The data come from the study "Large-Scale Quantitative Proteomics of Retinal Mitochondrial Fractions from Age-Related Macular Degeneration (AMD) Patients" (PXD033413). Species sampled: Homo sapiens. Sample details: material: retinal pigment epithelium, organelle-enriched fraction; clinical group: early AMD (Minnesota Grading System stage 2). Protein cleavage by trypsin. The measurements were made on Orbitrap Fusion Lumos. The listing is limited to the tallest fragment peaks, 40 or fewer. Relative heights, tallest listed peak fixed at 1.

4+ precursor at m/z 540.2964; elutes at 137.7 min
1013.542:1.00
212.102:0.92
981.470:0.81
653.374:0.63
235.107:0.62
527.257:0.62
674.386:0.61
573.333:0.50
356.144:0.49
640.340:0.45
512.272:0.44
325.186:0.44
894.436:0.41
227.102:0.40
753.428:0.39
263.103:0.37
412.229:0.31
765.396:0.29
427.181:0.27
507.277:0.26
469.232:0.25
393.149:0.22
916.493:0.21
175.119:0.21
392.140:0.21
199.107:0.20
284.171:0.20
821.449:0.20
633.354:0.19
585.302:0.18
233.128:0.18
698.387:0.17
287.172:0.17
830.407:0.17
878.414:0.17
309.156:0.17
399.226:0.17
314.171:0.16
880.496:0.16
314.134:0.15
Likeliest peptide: FKLGLDFPNLPYLIDGAHK 99%
PTMs: none | Error: -2.7 ppm | Share of listed intensity explained: 37% | Backbone bonds with an ion: 9 of 18 | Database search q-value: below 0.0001 | Measured neutral mass: 2157.156 Da | Residues whose order the peaks leave open: F1-D6, P8-L10, G16-A17, H18-K19
Assigned peaks: y2 = 284.171 | y4 = 412.229 | y5 = 527.257 | y6 = 640.340 | y7 = 753.428 | y8 = 916.493 | y9 = 1013.542 | y9 2+ = 507.277 | b6 = 674.386 | b7 = 821.449 | int PNL = 325.186 | int LGLD = 399.226 | int PNLPY = 585.302 | int PNLPYL = 698.387